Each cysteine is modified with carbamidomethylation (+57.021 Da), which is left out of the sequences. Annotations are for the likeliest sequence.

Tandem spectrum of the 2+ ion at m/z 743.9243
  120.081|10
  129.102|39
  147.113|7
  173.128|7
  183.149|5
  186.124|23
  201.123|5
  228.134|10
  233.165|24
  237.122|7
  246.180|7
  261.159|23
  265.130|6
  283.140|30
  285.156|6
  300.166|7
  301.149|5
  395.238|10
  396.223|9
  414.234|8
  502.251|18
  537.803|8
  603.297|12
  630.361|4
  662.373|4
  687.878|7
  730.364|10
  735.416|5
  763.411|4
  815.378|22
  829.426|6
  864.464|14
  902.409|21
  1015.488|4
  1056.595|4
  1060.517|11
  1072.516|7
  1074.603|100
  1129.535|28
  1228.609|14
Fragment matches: 147.113 y1, 246.180 y2, 662.373 y6, 763.411 y7, 864.464 y8, 1074.603 y10, 537.803 y10²⁺, 630.361 y12²⁺, 228.134 b2, 285.156 b3, 129.102 y1-H2O, 1056.595 y10-H2O, 395.238 b4-H2O, 396.223 b4-NH3, 735.416 precursor-NH3²⁺, 300.166 internal NGK
Proposed sequence: INGKPITTTTDVVK
ID confidence: secure, 99%
Modified residues: none
Monoisotopic mass: 1485.8403 Da
Precursor mass error: -4.2 ppm
Protein match: Serine protease HTRA4 (HTRA4, P83105)
Protein positions: 435-448
Protein's organism: Homo sapiens
Observed mass: 1485.834 Da

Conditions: The sample material stems from Homo sapiens. Fragmentation was done with HCD.